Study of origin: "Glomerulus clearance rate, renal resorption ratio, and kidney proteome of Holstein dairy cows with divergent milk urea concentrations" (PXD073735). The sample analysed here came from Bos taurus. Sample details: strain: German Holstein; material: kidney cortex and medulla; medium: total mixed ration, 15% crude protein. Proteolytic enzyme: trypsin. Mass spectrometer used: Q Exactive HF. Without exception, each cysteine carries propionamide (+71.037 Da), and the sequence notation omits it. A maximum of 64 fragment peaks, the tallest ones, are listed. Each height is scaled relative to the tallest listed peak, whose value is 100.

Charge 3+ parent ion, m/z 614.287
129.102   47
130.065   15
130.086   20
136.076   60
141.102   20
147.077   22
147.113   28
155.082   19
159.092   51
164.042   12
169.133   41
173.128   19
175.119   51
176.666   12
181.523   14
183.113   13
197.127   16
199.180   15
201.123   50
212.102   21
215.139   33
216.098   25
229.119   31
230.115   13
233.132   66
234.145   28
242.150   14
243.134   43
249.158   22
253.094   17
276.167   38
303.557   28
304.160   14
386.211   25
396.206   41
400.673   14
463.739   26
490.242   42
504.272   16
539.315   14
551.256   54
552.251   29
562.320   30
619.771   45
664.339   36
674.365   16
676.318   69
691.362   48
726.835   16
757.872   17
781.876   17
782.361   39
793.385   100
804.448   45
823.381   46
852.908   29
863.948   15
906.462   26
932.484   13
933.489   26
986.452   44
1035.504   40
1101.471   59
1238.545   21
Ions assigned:
y4: 676.32
a2: 233.13
imm Y: 136.08
y7: 1101.47
y1: 175.12
imm W: 159.09
y5: 823.38
y8++: 619.77
y6: 986.45
y11-NH3++: 782.36
y8: 1238.55
y10++: 726.84
b2-CH4SO: 197.13
b5-CH4SO: 539.32
y2: 304.16
Proposed sequence: M[+15.9949]LQTLHDYFWWER (99%)
Elemental formula: C87H117N21O22S; Calculated monoisotopic mass: 1839.8403 Da; Share of listed intensity explained: 31%; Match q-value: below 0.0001; Observed mass: 1839.839 Da